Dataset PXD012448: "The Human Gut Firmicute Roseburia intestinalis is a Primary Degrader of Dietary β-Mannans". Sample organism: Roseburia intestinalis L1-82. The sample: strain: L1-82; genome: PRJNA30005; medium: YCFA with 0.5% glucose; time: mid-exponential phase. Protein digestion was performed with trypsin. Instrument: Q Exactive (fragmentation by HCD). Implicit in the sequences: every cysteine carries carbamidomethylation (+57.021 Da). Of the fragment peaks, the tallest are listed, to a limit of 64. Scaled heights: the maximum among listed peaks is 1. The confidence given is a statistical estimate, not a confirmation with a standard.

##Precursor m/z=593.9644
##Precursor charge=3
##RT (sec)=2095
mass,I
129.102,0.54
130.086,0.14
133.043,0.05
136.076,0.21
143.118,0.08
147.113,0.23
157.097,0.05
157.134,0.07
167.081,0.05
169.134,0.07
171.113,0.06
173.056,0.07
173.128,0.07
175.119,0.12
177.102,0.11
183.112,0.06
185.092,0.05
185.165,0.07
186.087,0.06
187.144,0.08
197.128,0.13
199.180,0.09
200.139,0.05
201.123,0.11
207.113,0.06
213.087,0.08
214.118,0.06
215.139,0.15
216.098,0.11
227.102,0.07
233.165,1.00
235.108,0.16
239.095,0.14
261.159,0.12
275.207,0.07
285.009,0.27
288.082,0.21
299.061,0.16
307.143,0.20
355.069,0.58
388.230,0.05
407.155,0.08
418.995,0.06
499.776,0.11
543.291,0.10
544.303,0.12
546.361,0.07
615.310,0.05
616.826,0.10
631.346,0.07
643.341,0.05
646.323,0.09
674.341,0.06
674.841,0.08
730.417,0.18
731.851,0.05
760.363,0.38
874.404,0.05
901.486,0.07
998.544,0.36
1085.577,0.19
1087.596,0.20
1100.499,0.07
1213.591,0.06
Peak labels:
- y1, 147.113
- y2, 307.143
- y5, 646.323
- y7, 901.486
- y8, 998.544
- y8++, 499.776
- y9, 1085.577
- y9++, 543.291
- y10++, 616.826
- y11++, 674.341
- y12++, 731.851
- y13++, 760.363
- b2, 261.159
- y1-H2O, 129.102
- y1-NH3, 130.086
- b11-H2O, 1213.591
- a2, 233.165
- int. GDD, 288.082
- imm C(cam), 133.043
- y11++ iso1, 674.841
Best hit: FIGDDFSPVRPELCK (very high)
Mods: only the fixed ones
Theoretical neutral mass: 1778.8662 Da
Mass error: +2.9 ppm
Matched intensity: 47%
Backbone bonds with an ion: 10 of 14
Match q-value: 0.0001
Residues the ladder does not order: F1-I2, V9-R10, P11-L13